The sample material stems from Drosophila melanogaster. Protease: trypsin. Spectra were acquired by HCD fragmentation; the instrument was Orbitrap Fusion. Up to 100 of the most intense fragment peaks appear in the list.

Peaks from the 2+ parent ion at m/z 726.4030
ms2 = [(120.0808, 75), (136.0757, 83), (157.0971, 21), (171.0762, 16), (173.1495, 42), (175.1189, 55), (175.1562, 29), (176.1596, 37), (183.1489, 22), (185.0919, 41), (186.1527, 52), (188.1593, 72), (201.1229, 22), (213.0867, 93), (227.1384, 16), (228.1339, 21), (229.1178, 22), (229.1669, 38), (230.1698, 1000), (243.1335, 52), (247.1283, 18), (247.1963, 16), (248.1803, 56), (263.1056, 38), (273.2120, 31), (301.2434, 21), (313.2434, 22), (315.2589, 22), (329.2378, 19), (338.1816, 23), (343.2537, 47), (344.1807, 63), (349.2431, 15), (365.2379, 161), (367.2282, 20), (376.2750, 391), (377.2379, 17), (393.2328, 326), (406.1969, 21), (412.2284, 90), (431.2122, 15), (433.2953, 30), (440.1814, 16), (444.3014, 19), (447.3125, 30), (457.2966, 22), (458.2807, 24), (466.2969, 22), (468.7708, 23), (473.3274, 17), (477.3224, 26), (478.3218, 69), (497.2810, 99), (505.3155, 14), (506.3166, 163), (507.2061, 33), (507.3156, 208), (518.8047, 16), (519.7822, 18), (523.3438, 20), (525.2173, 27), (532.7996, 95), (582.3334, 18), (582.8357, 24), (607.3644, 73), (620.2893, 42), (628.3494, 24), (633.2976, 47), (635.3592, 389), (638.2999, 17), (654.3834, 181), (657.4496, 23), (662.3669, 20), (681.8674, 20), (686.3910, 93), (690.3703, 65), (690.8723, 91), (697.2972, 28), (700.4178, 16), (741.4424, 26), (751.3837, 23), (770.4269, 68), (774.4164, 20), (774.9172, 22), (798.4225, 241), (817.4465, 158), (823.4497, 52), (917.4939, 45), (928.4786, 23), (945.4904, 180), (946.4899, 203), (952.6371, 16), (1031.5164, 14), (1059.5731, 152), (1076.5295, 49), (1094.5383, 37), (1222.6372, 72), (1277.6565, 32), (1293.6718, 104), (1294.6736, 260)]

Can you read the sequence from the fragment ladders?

A neutral mass of 1450.791 Da follows from the precursor at m/z 726.4030 with charge 2+.

y ladder, starting at 19.018 for water plus a proton, read from the C-terminus:
y1 376.2750: +357.2572 = K(+229.16)
y2 507.3156: +131.0406 = M
y3 654.3834: +147.0678 = F
y4 817.4465: +163.0631 = Y
y5 946.4899: +129.0434 = E
y6 1059.5731: +113.0832 = L/I
Last y ion to MH+: 392.23 = Y with the terminal +229.16

With a proton (1.007) as the starting point, the b ladder from the N-terminus reads:
b1 393.2328: +392.2255 = Y with the terminal +229.16
b2 506.3166: +113.0838 = L/I
b3 635.3592: +129.0426 = E
b4 798.4225: +163.0633 = Y
b5 945.4904: +147.0679 = F
b6 1076.5295: +131.0391 = M
From the last b ion to the whole peptide (MH+, less water): 357.26 = K(+229.16)

The matched sequence, [TMT6plex]-YLEYFMK[TMT6plex], has a theoretical mass of 1450.794 Da. Note that the steps do not separate L from I.

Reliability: 0.99
Identified fragments:
- imm(F), 120.08
- imm(Y), 136.08
- whole tag, 230.17
- internal-LE, 243.13
- a1, 365.24
- y1, 376.28
- b1, 393.23
- internal-LEY, 406.20
- internal-EYF, 440.18
- a2, 478.32
- b2, 506.32
- y2, 507.32
- a3, 607.36
- b3, 635.36
- y3, 654.38
- a4, 770.43
- b4, 798.42
- y4, 817.45
- a5, 917.49
- y5-18, 928.48
- b5, 945.49
- y5, 946.49
- y6, 1059.57
- b6, 1076.53